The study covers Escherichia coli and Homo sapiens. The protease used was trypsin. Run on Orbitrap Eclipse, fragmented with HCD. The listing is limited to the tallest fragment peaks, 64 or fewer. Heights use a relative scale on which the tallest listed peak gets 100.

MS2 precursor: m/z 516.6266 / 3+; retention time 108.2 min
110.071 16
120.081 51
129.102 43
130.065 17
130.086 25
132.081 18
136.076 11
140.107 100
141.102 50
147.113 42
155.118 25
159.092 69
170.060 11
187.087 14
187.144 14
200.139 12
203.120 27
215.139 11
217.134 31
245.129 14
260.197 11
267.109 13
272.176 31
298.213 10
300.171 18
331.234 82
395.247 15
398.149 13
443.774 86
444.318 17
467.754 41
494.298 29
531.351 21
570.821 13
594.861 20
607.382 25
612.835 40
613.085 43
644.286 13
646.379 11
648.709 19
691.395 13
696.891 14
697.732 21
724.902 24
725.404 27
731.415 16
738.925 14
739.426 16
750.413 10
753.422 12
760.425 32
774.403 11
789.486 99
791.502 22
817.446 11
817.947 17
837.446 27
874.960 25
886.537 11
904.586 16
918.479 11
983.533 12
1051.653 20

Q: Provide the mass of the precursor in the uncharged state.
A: The calculation (m/z − 1.00728) × 3 returns 1546.858 Da.

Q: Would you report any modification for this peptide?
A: Yes, propionylation on K7 and propionylation on K10.

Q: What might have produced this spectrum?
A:
* VMEHFIK(prop)LYK(prop)K (fairly confident)

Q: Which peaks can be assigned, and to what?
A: imm. H = 110.071, imm. F = 120.081, y1-H2O = 129.102, y1-NH3 = 130.086, imm. Y = 136.076, y1 = 147.113, a2 = 203.120, y2 = 331.234, internal MEH = 398.149, y3 = 494.298, y8++ = 594.861, y4 = 607.382, b5 = 644.286, y10++ = 724.902, y10++ isotope = 725.404, y5 = 791.502, y6 = 904.586, y7 = 1051.653

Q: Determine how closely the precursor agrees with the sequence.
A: A theoretical m/z of 516.6267 puts the error at -0.1 ppm.

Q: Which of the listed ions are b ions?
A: b5.

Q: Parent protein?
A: Endoplasmic reticulum chaperone BiP (HSPA5, P11021, Homo sapiens), residues 262 to 272.

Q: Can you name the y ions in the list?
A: y1, y2, y3, y4, y5, y6, y7, y8 and y10.